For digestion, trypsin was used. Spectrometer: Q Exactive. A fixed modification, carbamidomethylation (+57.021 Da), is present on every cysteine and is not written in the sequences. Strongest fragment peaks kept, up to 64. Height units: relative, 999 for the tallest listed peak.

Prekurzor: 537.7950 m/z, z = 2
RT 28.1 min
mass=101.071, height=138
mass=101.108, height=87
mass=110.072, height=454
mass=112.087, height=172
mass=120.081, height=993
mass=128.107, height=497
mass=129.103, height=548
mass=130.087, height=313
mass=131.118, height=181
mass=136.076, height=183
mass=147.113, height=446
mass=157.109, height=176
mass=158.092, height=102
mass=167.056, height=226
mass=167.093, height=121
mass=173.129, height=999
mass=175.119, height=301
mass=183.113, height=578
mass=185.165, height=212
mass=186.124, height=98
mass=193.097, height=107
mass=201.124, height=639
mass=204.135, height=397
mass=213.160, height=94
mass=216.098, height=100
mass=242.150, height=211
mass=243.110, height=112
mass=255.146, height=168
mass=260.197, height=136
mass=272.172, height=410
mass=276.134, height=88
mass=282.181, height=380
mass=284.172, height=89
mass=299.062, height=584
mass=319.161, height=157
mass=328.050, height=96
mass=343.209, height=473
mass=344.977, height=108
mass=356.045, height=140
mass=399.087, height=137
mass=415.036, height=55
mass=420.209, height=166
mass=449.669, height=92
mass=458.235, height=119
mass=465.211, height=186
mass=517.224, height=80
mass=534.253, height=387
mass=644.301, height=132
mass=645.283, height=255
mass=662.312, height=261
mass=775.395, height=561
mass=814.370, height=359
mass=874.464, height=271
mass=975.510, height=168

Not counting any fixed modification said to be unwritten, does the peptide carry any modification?
Nope.

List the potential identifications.
VTVLQNTDGK (0.99)

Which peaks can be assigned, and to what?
{"147.113": "y1+", "204.135": "y2+", "319.161": "y3+", "420.209": "y4+", "534.253": "y5+", "662.312": "y6+", "775.395": "y7+", "874.464": "y8+", "975.510": "y9+", "201.124": "b2+", "129.103": "y1-H2O+", "130.087": "y1-NH3+", "186.124": "y2-H2O+", "517.224": "y5-NH3+", "644.301": "y6-H2O+", "645.283": "y6-NH3+", "183.113": "b2-H2O+", "282.181": "b3-H2O+", "173.129": "a2+", "185.165": "int. VL-CO", "213.160": "int. VL", "216.098": "int. NT", "242.150": "int. LQ", "243.110": "int. QN", "101.071": "imm(Q)", "101.108": "imm(K)"}

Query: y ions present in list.
y1, y2, y3, y4, y5, y6, y7, y8 and y9.

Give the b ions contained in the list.
b2.

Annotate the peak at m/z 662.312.
The annotation at m/z 662.312 is y6+, which stands for the last 6 residues (QNTDGK), charge 1+.